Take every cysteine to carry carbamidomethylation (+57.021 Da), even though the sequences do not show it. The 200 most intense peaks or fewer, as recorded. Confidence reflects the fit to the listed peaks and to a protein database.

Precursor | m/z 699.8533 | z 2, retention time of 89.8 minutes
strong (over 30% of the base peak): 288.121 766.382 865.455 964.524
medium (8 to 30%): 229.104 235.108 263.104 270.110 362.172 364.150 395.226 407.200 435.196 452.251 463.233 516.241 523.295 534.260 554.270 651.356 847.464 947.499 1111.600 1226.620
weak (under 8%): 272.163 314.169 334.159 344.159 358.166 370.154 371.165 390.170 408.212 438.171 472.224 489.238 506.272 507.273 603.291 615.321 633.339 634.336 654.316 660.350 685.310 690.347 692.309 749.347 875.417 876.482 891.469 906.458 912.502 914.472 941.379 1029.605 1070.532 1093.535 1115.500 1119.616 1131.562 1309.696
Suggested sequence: ATDFVVDQAGTFK
Reliability: 0.99
Competing matches: none in contention
PTMs: none
Elemental formula: C63H95N15O21
Matched intensity: 67%
Measured neutral mass: 1397.692 Da
Identified fragments: int. DF 263.104; b3-18 270.110; b3 288.121; y3 395.226; a4 407.200; b4 435.196; y4 452.251; y5-17 506.272; b5-18 516.241; y5 523.295; b5 534.260; b6-18 615.321; y6-18 633.339; y6-17 634.336; y6 651.356; y7-17 749.347; y7 766.382; y8 865.455; y9-17 947.499; y9 964.524; y10 1111.600; y11 1226.620

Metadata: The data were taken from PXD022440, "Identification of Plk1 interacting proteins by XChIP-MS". Source species: Xenopus laevis. Recorded for this sample: material: chromatin immunoprecipitate from sperm nuclei replicated in egg extract; extract: formaldehyde cross-linked chromatin immunoprecipitation, in-gel tryptic digest. Digestion: trypsin. Instrument | TripleTOF 4600.